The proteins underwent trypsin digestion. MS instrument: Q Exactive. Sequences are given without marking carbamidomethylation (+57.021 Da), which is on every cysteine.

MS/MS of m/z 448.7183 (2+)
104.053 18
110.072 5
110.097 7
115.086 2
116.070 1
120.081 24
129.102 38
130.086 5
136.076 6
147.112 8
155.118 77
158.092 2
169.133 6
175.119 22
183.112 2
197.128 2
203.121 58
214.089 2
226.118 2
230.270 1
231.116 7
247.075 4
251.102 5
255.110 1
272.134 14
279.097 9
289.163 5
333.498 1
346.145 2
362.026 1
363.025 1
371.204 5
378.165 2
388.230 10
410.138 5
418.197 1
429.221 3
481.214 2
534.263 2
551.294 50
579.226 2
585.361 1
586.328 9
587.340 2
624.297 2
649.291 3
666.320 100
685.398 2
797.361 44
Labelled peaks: 175.119 = y1, 289.163 = y2, 388.230 = y3, 551.294 = y4, 666.320 = y5, 797.361 = y6, 231.116 = b2, 346.145 = b3, 158.092 = y1-NH3, 272.134 = y2-NH3, 371.204 = y3-NH3, 534.263 = y4-NH3, 649.291 = y5-NH3, 203.121 = a2, 247.075 = int. MD, 251.102 = int. DY-CO, 279.097 = int. DY, 378.165 = int. DYV, 410.138 = int. MDY, 104.053 = M immonium, 136.076 = Y immonium
ID: VMDYVNR - very strong, 99%
Mods: none | Formula: C38H61N11O12S | Calculated monoisotopic mass: 895.4222 Da | Mass error: -0.2 ppm | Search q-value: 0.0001 | Measured neutral mass: 895.422 Da | Residues whose order the peaks leave open: none